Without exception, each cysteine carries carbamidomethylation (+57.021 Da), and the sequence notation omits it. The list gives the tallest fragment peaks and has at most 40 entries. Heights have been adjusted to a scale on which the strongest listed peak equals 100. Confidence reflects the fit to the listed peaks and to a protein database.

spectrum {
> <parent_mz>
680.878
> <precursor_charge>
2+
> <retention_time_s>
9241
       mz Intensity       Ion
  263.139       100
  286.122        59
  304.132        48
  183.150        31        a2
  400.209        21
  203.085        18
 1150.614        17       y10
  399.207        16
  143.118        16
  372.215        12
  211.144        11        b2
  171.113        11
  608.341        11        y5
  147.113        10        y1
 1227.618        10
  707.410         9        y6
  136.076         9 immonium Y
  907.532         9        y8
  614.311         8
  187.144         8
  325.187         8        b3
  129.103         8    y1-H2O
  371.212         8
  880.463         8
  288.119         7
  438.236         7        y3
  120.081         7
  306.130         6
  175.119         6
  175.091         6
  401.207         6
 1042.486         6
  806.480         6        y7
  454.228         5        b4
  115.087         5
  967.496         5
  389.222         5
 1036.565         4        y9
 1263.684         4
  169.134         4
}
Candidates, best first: {"PLNETVVGLYQK": "near certain"}
Modifications: none; Calculated monoisotopic mass: 1359.7398 Da; Bonds covered: 8 of 11; Stretches of unproven order: P1-L2, G8-L9, Y10-Q11

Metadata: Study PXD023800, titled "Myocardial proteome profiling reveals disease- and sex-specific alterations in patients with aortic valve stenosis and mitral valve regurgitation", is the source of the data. The sample is from Homo sapiens. Sample details: run type: pooled QC; method: Q Exactive HF-X, label-free data-dependent acquisition, unfractionated. Digested with trypsin. These are HCD spectra.